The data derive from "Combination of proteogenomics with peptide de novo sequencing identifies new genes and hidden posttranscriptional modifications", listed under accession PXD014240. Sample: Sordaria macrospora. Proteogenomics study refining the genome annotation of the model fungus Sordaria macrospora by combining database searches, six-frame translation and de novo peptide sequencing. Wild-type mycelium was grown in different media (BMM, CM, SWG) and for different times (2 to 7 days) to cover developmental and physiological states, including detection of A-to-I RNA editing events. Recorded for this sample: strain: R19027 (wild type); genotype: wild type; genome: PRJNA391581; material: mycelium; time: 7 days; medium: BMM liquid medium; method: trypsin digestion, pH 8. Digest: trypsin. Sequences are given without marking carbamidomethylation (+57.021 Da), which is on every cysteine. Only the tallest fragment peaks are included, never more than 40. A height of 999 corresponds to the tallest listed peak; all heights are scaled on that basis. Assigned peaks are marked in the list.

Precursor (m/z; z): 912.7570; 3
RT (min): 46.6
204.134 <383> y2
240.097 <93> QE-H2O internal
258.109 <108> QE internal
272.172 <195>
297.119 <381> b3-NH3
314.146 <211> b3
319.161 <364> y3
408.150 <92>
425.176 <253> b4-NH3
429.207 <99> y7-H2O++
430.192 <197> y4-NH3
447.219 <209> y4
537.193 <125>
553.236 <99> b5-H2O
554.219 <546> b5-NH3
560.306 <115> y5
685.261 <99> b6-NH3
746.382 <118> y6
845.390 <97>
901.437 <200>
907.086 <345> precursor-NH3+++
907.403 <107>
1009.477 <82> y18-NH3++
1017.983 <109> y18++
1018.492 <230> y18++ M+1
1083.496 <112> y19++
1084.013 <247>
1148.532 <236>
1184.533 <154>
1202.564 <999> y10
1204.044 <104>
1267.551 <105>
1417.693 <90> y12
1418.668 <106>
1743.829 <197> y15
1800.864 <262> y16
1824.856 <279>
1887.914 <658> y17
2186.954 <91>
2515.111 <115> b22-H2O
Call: QGQQEMFSGPTQSKPTEEWIQN[Deamidated]GK, 0.99
Calculated mass: 2735.2497 Da | Mass error: -0.2 ppm | Cleavages seen: 13 of 23 | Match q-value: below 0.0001 | Source protein: Uncharacterized protein (SMACR_00508, A0A8S9A3A0) | Observed mass: 2735.249 Da